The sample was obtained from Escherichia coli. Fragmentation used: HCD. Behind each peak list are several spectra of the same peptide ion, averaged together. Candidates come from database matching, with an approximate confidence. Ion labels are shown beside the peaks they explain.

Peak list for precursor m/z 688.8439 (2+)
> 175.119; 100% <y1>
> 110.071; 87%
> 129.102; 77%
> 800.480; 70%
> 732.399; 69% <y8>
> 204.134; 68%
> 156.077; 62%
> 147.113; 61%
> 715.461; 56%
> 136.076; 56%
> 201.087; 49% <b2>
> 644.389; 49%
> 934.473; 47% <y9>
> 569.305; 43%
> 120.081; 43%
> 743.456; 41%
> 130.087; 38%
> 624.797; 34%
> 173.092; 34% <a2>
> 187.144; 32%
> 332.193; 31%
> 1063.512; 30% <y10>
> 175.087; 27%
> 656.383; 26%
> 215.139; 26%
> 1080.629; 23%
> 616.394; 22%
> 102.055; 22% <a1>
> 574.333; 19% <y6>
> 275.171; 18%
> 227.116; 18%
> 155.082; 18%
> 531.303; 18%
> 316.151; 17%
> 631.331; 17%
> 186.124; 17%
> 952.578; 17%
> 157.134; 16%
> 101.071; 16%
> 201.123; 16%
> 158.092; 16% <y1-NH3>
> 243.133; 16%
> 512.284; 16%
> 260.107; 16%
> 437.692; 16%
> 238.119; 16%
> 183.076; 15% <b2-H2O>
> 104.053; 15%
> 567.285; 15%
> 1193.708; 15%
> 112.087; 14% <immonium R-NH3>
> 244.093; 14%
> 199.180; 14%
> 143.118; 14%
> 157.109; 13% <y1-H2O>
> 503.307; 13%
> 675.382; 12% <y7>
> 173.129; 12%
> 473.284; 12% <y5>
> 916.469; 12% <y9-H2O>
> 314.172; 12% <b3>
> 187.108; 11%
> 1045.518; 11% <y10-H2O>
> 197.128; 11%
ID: EALEW[Oxidation]GTTGAGLR
ID confidence: 99%
Alternative assignments: nothing close
PTMs: oxidation on W5 | Formula: C59H93N17O21 | Share of listed intensity explained: 26% | Cleavages seen: 8 of 12 | Source protein: NADH-quinone oxidoreductase subunit C/D (nuoC, P33599) | Location: 414-426 | Species: Escherichia coli | Order not shown by the fragments: E1-A2, G9-L12